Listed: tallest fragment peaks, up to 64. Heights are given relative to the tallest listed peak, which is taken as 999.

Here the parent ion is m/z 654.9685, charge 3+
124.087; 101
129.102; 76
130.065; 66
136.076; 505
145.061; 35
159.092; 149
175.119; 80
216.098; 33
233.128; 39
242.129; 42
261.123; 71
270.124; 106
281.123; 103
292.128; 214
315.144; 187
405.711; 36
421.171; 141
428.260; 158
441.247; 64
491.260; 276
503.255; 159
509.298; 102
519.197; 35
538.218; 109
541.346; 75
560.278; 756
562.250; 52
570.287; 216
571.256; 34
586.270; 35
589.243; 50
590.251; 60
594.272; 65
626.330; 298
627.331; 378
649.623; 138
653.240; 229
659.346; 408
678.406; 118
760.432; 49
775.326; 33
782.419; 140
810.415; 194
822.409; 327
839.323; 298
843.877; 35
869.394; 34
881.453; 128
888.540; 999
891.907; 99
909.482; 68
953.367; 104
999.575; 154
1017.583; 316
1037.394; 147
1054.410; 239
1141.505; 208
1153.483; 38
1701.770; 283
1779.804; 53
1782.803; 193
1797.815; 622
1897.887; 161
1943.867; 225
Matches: no peptide assigned

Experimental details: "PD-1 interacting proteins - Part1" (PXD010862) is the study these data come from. The origin of the sample is Mus musculus. For digestion, trypsin was used. The instrument was Orbitrap Fusion Lumos. Multiply charged fragments may be listed at their singly charged m/z, since the data were charge-deconvoluted.